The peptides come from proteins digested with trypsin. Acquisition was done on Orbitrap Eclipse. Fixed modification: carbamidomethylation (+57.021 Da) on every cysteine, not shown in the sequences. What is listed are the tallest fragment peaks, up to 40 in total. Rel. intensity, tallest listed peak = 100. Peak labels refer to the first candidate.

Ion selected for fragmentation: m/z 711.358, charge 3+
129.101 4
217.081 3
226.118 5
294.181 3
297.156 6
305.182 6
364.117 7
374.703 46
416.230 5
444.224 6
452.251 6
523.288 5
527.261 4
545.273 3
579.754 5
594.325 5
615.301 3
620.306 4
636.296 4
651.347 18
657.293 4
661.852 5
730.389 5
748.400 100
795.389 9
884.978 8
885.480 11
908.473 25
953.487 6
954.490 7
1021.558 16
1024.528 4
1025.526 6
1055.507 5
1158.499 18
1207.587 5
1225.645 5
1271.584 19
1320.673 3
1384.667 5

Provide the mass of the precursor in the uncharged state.
Mass (neutral) 2131.052 Da, computed as (m/z − 1.00728) × 3.

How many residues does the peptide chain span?
The peptide is 20 residues long.

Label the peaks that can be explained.
305.182 y3; 452.251 y4; 523.288 y5; 594.325 y6; 651.347 y7; 748.400 y8; 374.703 y8++; 884.978 y17++; 217.081 b2; 364.117 b3; 657.293 b6; 1158.499 b10; 579.754 b10++; 1271.584 b11; 636.296 b11++; 1384.667 b12; 129.101 y1-H2O; 730.389 y8-H2O; 1207.587 b11-CH4SO; 1320.673 b12-CH4SO; 226.118 int. PGA; 294.181 int. PPV; 297.156 int. PGAA; 444.224 int. PGAAF; 545.273 int. PGAAFT; 885.480 y17++ isotope

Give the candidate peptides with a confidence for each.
{"SEM(+15.99)PPVKEEDLIPGAAFTGK": "99%"}

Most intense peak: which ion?
m/z 748.400 corresponds to y8, i.e. the last 8 residues (PGAAFTGK), charge 1+.

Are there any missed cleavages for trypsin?
Missed sites: 1, after K7.